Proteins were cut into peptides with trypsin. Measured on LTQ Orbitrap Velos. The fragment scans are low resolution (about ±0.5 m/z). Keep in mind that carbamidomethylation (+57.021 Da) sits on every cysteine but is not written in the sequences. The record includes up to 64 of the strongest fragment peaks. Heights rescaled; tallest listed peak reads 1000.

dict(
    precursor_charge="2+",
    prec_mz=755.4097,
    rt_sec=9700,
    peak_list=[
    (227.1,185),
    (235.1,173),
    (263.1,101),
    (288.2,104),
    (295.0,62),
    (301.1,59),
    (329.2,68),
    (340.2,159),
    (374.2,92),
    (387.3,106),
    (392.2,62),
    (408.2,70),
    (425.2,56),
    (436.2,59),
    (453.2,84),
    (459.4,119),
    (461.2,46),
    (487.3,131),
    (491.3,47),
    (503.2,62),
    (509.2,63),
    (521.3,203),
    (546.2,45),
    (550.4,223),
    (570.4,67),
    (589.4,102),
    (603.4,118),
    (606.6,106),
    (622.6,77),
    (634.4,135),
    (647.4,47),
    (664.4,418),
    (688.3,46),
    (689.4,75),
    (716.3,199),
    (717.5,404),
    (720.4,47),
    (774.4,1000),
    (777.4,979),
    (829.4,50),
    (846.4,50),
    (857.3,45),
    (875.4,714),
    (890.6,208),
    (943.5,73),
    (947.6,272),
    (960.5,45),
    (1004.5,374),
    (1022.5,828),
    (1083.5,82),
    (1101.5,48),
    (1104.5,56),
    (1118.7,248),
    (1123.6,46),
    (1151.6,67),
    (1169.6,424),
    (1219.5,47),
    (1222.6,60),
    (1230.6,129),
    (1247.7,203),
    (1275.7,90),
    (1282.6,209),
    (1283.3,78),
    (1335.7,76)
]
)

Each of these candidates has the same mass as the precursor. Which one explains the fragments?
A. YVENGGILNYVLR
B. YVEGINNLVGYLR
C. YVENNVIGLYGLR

YVENGGILNYVLR, labeled A.

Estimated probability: 99%
Labelled peaks:
mz,ion
288.2,y(2)
387.3,y(3)
550.4,y(4)
664.4,y(5)
777.4,y(6)
890.6,y(7)
947.6,y(8)
1004.5,y(9)
1118.7,y(10)
1247.7,y(11)
263.1,b(2)
392.2,b(3)
846.4,b(8)
960.5,b(9)
1123.6,b(10)
1222.6,b(11)
1335.7,b(12)
647.4,y(5)-NH3
1230.6,y(11)-NH3
374.2,b(3)-H2O
546.2,b(5)-NH3
716.3,b(7)-NH3
829.4,b(8)-NH3
943.5,b(9)-NH3
235.1,a(2)